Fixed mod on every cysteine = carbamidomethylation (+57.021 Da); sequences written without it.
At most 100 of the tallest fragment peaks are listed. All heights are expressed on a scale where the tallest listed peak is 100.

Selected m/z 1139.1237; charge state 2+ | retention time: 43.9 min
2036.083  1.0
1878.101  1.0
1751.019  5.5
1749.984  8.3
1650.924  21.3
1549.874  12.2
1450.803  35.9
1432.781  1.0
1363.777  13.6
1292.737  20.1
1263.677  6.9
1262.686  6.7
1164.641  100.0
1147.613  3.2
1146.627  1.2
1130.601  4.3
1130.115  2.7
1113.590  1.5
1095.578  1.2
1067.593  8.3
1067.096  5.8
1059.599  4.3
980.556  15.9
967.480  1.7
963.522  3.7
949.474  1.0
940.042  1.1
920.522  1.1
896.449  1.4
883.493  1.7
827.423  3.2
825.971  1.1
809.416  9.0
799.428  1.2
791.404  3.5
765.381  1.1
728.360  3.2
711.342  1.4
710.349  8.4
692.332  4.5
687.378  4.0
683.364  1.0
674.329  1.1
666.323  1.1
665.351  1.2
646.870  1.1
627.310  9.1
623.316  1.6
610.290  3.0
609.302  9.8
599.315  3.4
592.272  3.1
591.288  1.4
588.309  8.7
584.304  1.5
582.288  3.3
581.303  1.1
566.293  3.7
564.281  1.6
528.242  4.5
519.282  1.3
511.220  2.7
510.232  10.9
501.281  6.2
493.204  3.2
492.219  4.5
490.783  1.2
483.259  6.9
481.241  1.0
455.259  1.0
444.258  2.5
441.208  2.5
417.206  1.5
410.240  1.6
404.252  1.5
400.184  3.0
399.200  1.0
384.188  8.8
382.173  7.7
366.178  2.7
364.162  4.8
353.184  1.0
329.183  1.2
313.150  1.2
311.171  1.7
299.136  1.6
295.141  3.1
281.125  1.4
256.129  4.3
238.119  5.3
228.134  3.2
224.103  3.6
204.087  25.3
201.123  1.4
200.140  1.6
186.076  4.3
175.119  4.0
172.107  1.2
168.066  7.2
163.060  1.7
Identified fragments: 175.119 -> y1 +R; 444.258 -> y4 +PTA; 501.281 -> y5 +G; 588.309 -> y6 +S; 687.378 -> y7 +V; 883.493 -> y9 +PV; 980.556 -> y10 +P; 1067.593 -> y11 +S; 1164.641 -> y12 +P; 1292.737 -> y13 +K; 646.870 -> y13^2; 1363.777 -> y14 +A; 1450.803 -> y15 +S; 1549.874 -> y16 +V; 1650.924 -> y17 +T; 825.971 -> y17^2; 1749.984 -> y18 +V; 1067.096 -> y22^2; 299.136 -> b4; 400.184 -> b5 +T; 528.242 -> b6 +Q; 627.310 -> b7 +V; 728.360 -> b8 +T; 827.423 -> b9 +V; 1113.590 -> b12 +SAK; 963.522 -> y10-NH3; 1146.627 -> y12-H2O; 1147.613 -> y12-NH3; 1432.781 -> y15-H2O; 224.103 -> b3-H2O; 281.125 -> b4-H2O; 382.173 -> b5-H2O; 510.232 -> b6-H2O; 511.220 -> b6-NH3; 609.302 -> b7-H2O; 610.290 -> b7-NH3; 710.349 -> b8-H2O; 711.342 -> b8-NH3; 809.416 -> b9-H2O; 896.449 -> b10-H2O; 967.480 -> b11-H2O; 599.315 -> a7; 799.428 -> a9; 1130.115 -> prec-H2O^2; 1130.601 -> prec-NH3^2; 200.140 -> internal AK; 201.123 -> internal VT; 228.134 -> internal QV; 238.119 -> internal PGT-H2O; 256.129 -> internal PGT; 311.171 -> internal TQV-H2O; 313.150 -> internal GPGT; 329.183 -> internal TQV; 384.188 -> internal PGTQ; 410.240 -> internal KPSP; 483.259 -> internal PGTQV; 584.304 -> internal PGTQVT
Possible identities:
  SGPGTQVTVSAKPSPPVVSGPTAR	99%
Modified residues: none; Calculated mass: 2276.2125 Da; Bonds covered: 18 of 23; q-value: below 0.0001; Source protein: Ig-like domain-containing protein (SIRPA, A0ABI8ALJ4); Protein positions: 136-159; Organism: Felis catus

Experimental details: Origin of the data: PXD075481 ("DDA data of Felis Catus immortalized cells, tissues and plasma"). Species sampled: Felis catus. The sample: material: brain tissue; health: healthy. Protease used: trypsin. Peptides were fragmented with HCD and the spectra were recorded on Q Exactive HF.